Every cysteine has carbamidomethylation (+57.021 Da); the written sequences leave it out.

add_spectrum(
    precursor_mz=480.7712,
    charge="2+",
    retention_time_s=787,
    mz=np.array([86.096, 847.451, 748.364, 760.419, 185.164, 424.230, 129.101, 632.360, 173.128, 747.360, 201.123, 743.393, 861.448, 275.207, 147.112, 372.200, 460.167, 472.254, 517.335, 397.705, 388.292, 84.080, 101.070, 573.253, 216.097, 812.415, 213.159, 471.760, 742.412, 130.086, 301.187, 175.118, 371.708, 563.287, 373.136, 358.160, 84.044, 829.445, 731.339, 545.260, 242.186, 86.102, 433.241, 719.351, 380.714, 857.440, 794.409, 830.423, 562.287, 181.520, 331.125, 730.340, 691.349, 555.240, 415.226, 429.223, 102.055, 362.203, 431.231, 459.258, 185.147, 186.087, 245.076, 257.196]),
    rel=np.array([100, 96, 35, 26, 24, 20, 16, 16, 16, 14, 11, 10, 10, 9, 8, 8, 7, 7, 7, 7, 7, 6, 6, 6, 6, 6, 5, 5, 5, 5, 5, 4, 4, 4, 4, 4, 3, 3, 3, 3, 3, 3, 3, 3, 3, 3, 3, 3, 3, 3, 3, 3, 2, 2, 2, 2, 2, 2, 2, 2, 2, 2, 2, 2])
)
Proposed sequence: ISQDELKK - firm, 99%
Modifications: none
Calculated mass: 959.5288 Da
Matched intensity: 75%
Cleavages seen: 7 of 7
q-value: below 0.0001
Protein match: Calcium-dependent protein kinase 1 (CDPK2A, S8F5F3)
Taxon: Toxoplasma gondii
Stretches of unproven order: none
Annotated peaks:
84.044: imm(E-H2O)
84.080: imm(K-NH3)
86.096: imm(L/I)
101.070: imm(Q)
102.055: imm(E)
129.101: y1-H2O
130.086: y1-NH3
147.112: y1
173.128: a2
201.123: b2
216.097: int. SQ
242.186: int. LK
245.076: int. DE
257.196: y2-H2O
275.207: y2
301.187: a3
331.125: int. SQD
358.160: int. DEL
371.708: y6-H2O²⁺
372.200: y6-NH3²⁺
373.136: int. QDE
380.714: y6²⁺
388.292: y3
415.226: y7-H2O²⁺
424.230: y7²⁺
460.167: int. SQDE
472.254: precursor-NH3²⁺
517.335: y4
545.260: a5
555.240: b5-H2O
573.253: b5
632.360: y5
742.412: y6-H2O
743.393: y6-NH3
760.419: y6
829.445: y7-H2O
830.423: y7-NH3
847.451: y7

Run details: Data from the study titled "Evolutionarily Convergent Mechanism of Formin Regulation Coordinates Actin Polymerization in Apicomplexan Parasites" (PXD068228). The sample originates from Toxoplasma gondii ME49. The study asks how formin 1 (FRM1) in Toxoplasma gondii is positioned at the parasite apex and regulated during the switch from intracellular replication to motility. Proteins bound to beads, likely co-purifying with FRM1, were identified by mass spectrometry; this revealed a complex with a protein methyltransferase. Conditions of this sample: strain: ME49; extract: in-gel tryptic digest. The proteins had been digested by trypsin. Instrument of acquisition: Orbitrap Eclipse.